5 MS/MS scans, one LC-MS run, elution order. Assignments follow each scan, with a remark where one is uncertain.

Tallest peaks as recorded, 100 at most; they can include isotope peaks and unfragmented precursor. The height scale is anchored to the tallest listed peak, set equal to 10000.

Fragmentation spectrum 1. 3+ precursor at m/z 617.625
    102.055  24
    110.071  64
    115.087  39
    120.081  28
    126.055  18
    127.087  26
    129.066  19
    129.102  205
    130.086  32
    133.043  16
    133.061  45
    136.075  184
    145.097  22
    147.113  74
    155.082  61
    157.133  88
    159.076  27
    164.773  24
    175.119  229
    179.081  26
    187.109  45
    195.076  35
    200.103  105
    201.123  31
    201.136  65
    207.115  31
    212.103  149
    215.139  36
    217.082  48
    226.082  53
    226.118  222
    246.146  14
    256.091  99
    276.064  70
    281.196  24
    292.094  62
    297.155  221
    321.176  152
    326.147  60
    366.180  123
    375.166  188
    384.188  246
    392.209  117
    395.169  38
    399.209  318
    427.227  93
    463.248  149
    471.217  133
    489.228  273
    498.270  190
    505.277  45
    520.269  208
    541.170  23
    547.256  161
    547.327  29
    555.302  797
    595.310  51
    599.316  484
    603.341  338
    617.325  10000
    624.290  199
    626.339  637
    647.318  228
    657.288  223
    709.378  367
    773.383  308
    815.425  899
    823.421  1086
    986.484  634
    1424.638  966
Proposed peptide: LAQNPNYYNM(ox)AGVSHR [90%]
Interpreted peaks: imm(H) (110.071), imm(Y) (136.075), a2 (157.133), y1 (175.119), int. NPN (326.147), int. PNY (375.166), y3 (399.209), b4 (427.227), y4 (498.270), y5 (555.302), y6 (626.339), y7-CH4SO (709.378), y7 (773.383), y8-CH4SO (823.421), y9-CH4SO (986.484), y12 (1424.638)

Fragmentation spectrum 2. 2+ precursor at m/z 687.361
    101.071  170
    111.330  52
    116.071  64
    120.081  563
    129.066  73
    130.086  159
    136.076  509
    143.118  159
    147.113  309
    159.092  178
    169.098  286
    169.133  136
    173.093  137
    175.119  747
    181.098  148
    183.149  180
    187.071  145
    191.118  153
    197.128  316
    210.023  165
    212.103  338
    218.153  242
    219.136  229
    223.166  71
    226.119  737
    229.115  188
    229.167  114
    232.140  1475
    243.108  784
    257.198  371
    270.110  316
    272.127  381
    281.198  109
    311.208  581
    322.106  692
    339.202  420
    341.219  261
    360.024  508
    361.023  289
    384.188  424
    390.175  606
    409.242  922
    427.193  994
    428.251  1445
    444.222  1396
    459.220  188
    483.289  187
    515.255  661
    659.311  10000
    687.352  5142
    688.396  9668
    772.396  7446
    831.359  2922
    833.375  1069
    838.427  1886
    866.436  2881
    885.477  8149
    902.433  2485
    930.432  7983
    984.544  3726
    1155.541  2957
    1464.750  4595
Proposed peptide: GGQFVLLGSAPDGR [99%]
Interpreted peaks: imm(Q) (101.071), imm(F) (120.081), int. AP (169.098), y1 (175.119), y2 (232.140), b3 (243.108), int. PDG (270.110), b4 (390.175), y4-NH3 (427.193), y4 (444.222), y5 (515.255), y7 (659.311), y8 (772.396), y9 (885.477), y10 (984.544)

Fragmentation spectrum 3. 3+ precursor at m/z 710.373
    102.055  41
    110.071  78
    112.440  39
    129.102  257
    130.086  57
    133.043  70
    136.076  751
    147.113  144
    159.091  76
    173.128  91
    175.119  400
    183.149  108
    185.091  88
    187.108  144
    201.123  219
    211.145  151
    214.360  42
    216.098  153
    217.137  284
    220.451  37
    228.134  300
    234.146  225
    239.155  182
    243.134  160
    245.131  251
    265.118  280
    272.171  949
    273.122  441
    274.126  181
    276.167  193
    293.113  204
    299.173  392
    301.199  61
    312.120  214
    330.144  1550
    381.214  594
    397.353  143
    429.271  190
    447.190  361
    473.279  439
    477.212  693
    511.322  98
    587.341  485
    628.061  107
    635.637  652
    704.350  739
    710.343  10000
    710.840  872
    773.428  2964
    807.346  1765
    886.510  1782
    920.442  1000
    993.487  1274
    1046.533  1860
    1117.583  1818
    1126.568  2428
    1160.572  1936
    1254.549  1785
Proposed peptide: VQALQGSSLGAAC(cam)LSNVAVQR [90%]
Interpreted peaks: imm(C(cam)) (133.043), y1 (175.119), b2 (228.134), b3 (299.173), y4 (473.279), y7 (773.428), y8 (886.510), y9 (1046.533), y10 (1117.583)

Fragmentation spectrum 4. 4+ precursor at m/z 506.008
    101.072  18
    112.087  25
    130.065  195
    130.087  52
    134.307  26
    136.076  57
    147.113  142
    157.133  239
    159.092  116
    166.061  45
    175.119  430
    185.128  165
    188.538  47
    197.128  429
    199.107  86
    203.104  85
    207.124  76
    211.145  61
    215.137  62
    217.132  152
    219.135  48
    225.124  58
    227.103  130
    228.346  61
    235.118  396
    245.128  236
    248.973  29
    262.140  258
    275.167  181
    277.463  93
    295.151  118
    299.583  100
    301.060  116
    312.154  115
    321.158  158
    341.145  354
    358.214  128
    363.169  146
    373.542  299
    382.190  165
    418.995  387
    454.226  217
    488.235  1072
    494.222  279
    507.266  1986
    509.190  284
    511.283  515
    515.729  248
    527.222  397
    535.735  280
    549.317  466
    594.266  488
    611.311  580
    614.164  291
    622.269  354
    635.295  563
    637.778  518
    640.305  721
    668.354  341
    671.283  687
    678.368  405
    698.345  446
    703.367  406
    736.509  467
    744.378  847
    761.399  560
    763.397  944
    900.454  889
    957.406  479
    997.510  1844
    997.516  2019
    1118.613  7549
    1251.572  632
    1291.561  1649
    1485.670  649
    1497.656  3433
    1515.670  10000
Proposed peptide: LPENWEAALPHFKPEDK [90%]
Interpreted peaks: y1-NH3 (130.087), y1 (147.113), imm(W) (159.092), b2 (211.145), y2 (262.140), b4 (454.226), y4 (488.235), b5 (640.305), y6 (763.397), y7 (900.454), y8 (997.510)

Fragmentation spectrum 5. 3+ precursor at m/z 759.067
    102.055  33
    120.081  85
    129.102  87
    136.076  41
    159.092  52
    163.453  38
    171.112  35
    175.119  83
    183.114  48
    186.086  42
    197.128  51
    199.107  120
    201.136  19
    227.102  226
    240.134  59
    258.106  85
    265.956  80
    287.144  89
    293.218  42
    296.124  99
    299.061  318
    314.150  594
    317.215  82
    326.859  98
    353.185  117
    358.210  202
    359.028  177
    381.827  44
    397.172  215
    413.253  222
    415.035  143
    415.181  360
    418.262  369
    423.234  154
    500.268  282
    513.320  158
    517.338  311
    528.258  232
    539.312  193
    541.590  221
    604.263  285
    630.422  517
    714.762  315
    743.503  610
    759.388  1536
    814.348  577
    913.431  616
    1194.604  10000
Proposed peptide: AGGVGVIPTDTLPAIVC(cam)DLHNR [60%]
Interpreted peaks: int. PT-CO (171.112), y1 (175.119), b3 (186.086), int. PT (199.107), int. PTDT (415.181), b6-H2O (423.234), y4 (539.312), y6 (814.348), y7 (913.431), y10 (1194.604)

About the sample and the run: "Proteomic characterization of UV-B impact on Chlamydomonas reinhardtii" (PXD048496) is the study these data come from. Biological source: Chlamydomonas reinhardtii. The peptides come from proteins digested with trypsin. Instrument used: Q Exactive HF.